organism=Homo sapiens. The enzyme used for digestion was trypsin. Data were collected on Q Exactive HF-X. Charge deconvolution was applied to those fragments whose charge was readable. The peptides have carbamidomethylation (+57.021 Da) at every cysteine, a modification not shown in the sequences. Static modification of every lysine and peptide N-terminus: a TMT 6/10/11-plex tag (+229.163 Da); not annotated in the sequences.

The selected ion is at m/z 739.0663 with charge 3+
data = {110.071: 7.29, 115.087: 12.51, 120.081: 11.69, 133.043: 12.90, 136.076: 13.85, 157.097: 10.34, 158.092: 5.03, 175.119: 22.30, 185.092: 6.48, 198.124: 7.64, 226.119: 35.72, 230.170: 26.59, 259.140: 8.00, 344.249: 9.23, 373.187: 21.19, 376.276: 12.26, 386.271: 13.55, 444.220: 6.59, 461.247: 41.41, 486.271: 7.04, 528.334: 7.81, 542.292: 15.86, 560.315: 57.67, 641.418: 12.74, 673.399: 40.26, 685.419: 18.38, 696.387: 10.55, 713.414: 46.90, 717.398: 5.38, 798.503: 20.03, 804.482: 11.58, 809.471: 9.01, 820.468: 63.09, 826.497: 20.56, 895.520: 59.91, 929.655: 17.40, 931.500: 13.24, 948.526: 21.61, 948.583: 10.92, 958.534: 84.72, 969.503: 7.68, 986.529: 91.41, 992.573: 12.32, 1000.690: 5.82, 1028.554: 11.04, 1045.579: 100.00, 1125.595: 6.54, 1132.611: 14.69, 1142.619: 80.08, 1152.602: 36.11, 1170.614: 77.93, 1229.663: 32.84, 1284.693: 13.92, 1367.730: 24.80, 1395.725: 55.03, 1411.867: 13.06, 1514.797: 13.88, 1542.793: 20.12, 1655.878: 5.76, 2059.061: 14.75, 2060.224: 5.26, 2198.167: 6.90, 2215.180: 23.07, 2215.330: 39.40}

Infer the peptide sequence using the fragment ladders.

Neutral precursor mass: 2214.177 Da, from m/z 739.0663 at charge 3+.

y ions: C-terminus first, starting mass water plus a proton (19.018):
y1 175.119: +156.101 = R
y? 461.247: +286.128 = a stretch of undetermined residues
y? 560.315: +99.068 = V
y? 673.399: +113.084 = L/I
y? 820.468: +147.069 = F
y? 948.526: +128.058 = Q
y? 1045.579: +97.053 = P
y? 1132.611: +87.032 = S
y? 1229.663: +97.052 = P
From: last y ion; to: whole peptide (MH+); difference: 985.52 = a stretch of undetermined residues

b ladder (N-terminus first), start = proton (1.007):
b1 386.271: +385.264 = R with the terminal +229.16
b? 713.414: +327.143 = a stretch of undetermined residues
b? 826.497: +113.083 = L/I
b? 986.529: +160.032 = C(+57.02)
b? 1170.614: +184.085 = a gap that could be P + S
b? 1395.725: +225.111 = a gap that could be P + Q
b? 1542.793: +147.068 = F
b? 1655.878: +113.085 = L/I

Result: R(327.143 Da)LCPSPQFLV(286.128 Da)R, incomplete where a mass is shown. L stands for leucine or isoleucine, which have the same mass.

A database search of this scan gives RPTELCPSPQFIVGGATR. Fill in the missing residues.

The gap of 327.143 is PTE, calculated 327.143.
The gap of 286.128 is GGAT, calculated 286.128.
The peptide's calculated mass is 2214.178 Da.

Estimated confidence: very high
Fragment matches:
immonium F	120.081
immonium C(cam)	133.043
internal VG	157.097
y1-NH3	158.092
y1	175.119
internal PS	185.092
internal PQ-CO	198.124
internal PQ	226.119
tag ion	230.170
y2-NH3	259.140
internal PQF	373.187
b1	386.271
y5-NH3	444.220
y5	461.247
internal PQFI	486.271
b7^2	542.292
y6	560.315
y7	673.399
a4	685.419
b4-NH3	696.387
b4	713.414
a5	798.503
b5-NH3	809.471
y8	820.468
b5	826.497
y9-NH3	931.500
y9	948.526
a6	958.534
b6-NH3	969.503
b6	986.529
y10-NH3	1028.554
y10	1045.579
y11	1132.611
a8	1142.619
b8-H2O	1152.602
b8	1170.614
y12	1229.663
a10	1367.730
b10	1395.725
a11	1514.797
b11	1542.793
b12	1655.878
precursor	2215.180